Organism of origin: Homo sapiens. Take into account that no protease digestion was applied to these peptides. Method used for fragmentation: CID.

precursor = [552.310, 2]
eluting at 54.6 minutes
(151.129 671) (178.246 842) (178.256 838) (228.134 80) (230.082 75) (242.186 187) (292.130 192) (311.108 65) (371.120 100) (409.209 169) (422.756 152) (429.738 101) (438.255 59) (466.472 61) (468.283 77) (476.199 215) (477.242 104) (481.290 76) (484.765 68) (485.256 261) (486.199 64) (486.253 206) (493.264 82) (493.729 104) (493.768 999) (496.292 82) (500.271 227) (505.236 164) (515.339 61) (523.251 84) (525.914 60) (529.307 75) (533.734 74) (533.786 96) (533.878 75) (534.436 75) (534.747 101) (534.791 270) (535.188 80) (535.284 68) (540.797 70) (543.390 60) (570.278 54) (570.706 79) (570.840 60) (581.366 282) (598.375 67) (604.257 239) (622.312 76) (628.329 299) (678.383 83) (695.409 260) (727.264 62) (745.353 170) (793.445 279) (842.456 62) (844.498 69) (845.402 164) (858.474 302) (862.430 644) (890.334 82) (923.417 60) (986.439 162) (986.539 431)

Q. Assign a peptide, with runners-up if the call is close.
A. {"KLPELNYQV": "99%"}

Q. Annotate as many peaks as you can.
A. 493.768 b8(2+), 862.430 y7, 986.539 b8, 858.474 b7, 581.366 b5, 485.256 b8-17(2+), 695.409 b6, 242.186 b2, 745.353 internal-PELNYQ, 409.209 y3, 845.402 y7-17, 429.738 b7(2+), 523.251 y4, 678.383 b6-17, 228.134 y2-18, 468.283 b4, 484.765 b8-18(2+)
Looks chimeric with: SLADLQNDEV (2+, m/z 552.26): 476.199 y4, 500.271 b5, 604.257 y5, 628.329 b6, 986.439 b9